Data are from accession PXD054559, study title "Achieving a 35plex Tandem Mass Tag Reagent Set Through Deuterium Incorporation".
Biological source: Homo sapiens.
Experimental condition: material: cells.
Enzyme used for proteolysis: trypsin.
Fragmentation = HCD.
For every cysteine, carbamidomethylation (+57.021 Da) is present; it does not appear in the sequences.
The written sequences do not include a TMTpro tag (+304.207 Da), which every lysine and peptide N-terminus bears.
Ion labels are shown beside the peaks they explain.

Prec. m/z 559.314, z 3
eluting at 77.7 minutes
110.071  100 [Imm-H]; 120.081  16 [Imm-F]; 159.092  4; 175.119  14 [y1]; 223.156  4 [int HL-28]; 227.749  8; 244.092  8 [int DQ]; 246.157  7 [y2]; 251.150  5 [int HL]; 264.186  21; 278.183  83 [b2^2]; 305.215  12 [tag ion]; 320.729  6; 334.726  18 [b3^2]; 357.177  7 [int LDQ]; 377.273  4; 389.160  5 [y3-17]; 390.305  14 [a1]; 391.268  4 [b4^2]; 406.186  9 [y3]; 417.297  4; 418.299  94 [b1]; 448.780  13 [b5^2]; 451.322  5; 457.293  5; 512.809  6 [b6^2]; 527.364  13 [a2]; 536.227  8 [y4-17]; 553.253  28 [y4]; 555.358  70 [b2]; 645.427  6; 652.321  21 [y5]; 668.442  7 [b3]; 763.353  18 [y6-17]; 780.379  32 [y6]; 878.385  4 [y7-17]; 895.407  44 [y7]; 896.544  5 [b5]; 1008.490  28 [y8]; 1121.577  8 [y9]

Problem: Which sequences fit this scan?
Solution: {"LHLLDQVFCAR": "very high, 99%"}

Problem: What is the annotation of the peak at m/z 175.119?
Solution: At m/z 175.119: y1, corresponding to the last residue (R), charge 1+.

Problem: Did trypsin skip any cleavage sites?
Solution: No, none.

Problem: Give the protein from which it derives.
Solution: FYVE, RhoGEF and PH domain-containing protein 1 (FGD1, P98174), residues 392 to 402.